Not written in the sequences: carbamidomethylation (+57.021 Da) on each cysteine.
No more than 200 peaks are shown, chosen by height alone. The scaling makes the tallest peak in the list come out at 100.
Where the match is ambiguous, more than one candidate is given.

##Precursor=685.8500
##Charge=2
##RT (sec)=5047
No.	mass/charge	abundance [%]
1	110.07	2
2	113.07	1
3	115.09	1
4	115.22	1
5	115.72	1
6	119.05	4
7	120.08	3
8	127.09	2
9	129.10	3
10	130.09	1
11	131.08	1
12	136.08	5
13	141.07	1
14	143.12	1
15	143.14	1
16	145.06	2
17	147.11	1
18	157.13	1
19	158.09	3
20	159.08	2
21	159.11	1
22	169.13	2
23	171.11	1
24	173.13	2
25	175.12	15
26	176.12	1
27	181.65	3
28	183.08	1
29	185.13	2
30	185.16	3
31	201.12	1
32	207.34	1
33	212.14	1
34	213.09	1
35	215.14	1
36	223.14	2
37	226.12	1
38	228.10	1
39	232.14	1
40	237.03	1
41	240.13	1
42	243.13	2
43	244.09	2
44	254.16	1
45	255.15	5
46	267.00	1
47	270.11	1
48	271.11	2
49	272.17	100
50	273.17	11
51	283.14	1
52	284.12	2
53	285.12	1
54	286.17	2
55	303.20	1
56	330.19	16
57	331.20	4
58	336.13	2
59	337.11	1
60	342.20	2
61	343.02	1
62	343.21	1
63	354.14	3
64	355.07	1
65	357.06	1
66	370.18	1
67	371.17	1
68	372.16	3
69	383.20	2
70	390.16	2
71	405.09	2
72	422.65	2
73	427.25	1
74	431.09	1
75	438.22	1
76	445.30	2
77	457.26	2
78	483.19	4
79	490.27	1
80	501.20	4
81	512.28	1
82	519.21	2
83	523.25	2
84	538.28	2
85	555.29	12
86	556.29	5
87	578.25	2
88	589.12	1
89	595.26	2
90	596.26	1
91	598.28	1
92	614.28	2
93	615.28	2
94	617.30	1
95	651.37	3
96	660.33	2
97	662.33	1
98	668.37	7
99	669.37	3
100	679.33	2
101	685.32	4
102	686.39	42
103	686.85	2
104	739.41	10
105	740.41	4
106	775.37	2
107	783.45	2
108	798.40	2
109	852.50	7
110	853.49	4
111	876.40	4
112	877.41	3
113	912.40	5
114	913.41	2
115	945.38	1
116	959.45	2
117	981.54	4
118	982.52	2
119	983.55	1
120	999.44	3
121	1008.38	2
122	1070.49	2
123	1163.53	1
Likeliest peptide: SGSGTELALPADPR
Confidence: 0.99
Also possible: none
Elemental formula: C57H95N17O22 | Calculated mass: 1369.6838 Da | Precursor mass error: +1.2 ppm | Share of listed intensity explained: 50% | Cleavages seen: 8 of 13 | From protein: D-alanine--D-alanine ligase (ddl, P9WP31) | Taxon: Mycobacterium tuberculosis | Precursor neutral mass: 1369.685 Da | Order taken from the database: S1-G2, S3-T5, P10-D12
Fragment ions: 175.12 [y1+], 272.17 [y2+], 555.29 [y5+], 668.37 [y6+], 739.41 [y7+], 852.50 [y8+], 981.54 [y9+], 145.06 [b2+], 390.16 [b5+], 158.09 [y1-NH3+], 255.15 [y2-NH3+], 370.18 [y3-NH3+], 271.11 [b4-H2O+], 372.16 [b5-H2O+], 501.20 [b6-H2O+], 614.28 [b7-H2O+], 798.40 [b9-H2O+], 131.08 [internal-GT-CO], 141.07 [internal-GT-H2O], 157.13 [internal-LA-CO], 159.08 [internal-GT], 185.13 [internal-LA], 213.09 [internal-DP], 215.14 [internal-EL-CO], 243.13 [internal-EL], 284.12 [internal-PAD], 176.12 [y1+ 13C], 273.17 [y2+ 13C], 556.29 [y5+ 13C], 740.41 [y7+ 13C], 853.49 [y8+ 13C]

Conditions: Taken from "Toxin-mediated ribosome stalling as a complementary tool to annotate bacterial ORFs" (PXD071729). The sample was sourced from Mycobacterium tuberculosis H37Rv. Digested with trypsin. Source instrument: Orbitrap Eclipse.